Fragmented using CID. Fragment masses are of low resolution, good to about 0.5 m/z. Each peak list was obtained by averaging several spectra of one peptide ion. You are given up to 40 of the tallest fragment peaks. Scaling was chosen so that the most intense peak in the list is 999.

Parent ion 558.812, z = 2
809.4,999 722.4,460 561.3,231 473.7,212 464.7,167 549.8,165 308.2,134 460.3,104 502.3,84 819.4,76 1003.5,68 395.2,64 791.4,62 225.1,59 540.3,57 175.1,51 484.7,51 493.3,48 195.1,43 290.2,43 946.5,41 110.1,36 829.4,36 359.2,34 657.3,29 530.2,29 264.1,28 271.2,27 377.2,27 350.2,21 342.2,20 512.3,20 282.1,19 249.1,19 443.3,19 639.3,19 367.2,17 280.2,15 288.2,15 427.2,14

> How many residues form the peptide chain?
The peptide is 10 residues long.

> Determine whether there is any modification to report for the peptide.
Negative.

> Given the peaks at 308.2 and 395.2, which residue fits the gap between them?
Observed 87.0, residue mass 87.0, matched to serine (S).

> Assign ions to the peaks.
Imm-H at 110.1; y1 at 175.1; a3 at 280.2; y2 at 288.2; b3-H2O at 290.2; b3 at 308.2; y3-NH3 at 342.2; y3 at 359.2; b4-H2O at 377.2; b4 at 395.2; y4-NH3 at 443.3; y4 at 460.3; y8-H2O 2+ at 464.7; y8 2+ at 473.7; y9-H2O 2+ at 493.3; y9 2+ at 502.3; a5 at 530.2; b5-H2O at 540.3; precursor-H2O 2+ at 549.8; b6-H2O at 639.3; b6 at 657.3; y6 at 722.4; y7-H2O at 791.4; y7 at 809.4; b8 at 829.4; y8 at 946.5; y9 at 1003.5

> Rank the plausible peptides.
#1 LGHSYVTAIR, 99%

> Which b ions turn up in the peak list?
b3, b4, b6 and b8.

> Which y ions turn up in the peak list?
y1, y2, y3, y4, y6, y7, y8 and y9.